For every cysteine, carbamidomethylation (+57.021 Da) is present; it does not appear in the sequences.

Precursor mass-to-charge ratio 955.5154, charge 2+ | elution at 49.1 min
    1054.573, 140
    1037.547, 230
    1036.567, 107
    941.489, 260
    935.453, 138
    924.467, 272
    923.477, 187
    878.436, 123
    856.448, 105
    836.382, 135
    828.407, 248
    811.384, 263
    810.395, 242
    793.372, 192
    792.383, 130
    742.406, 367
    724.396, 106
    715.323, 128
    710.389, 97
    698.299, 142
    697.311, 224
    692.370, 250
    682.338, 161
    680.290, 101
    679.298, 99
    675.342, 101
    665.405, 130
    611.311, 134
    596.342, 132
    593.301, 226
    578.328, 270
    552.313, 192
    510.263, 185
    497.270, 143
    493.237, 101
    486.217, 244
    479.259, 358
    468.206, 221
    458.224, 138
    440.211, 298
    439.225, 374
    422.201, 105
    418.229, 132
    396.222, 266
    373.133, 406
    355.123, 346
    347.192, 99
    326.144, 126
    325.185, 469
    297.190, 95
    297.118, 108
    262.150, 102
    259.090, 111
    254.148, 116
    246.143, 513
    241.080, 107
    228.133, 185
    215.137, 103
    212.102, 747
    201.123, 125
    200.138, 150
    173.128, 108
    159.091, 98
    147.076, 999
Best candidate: EENIQTLLINPNIATVQ
Estimated probability: 99%
Elemental formula: C83H140N22O29 | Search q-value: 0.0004 | Protein's organism: Homo sapiens | Measured neutral mass: 1909.016 Da | Residues whose order the peaks leave open: Q5-T6, P11-I13
Ions assigned: 147.076 -> y1 | 173.128 -> TV-28 internal | 201.123 -> TV internal | 212.102 -> NP internal | 215.137 -> TL internal | 228.133 -> y2-18 | 241.080 -> b2-18 | 246.143 -> y2 | 259.090 -> b2 | 325.185 -> INP internal | 326.144 -> NPN internal | 347.192 -> y3 | 355.123 -> b3-18 | 373.133 -> b3 | 396.222 -> PNIA internal | 418.229 -> y4 | 439.225 -> INPN internal | 458.224 -> a4 | 468.206 -> b4-18 | 486.217 -> b4 | 497.270 -> PNIAT internal | 697.311 -> b6-18 | 698.299 -> b6-17 | 715.323 -> b6 | 724.396 -> y7-18 | 742.406 -> y7 | 810.395 -> b7-18 | 811.384 -> b7-17 | 828.407 -> b7 | 856.448 -> y8 | 923.477 -> b8-18 | 924.467 -> b8-17 | 941.489 -> b8 | 1036.567 -> b9-18 | 1037.547 -> b9-17 | 1054.573 -> b9

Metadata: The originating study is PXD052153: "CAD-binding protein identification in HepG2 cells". Sample: Homo sapiens. Anti-FLAG M2 agarose pull-down of FLAG-CAD from HepG2 cells, washed in ammonium bicarbonate, on-bead DTT/IAA reduction-alkylation and trypsin digestion, C18 cleanup; LC-MS/MS on Q Exactive. Sample details: strain: HepG2; material: cell lysate; genotype: stable expression of FLAG-tagged CAD; treatment: pull-down with bait FLAG-CAD; extract: anti-FLAG M2 affinity purification, on-bead tryptic digest. The peptides result from digestion with trypsin. Instrument used: Q Exactive. Fragmentation used: HCD.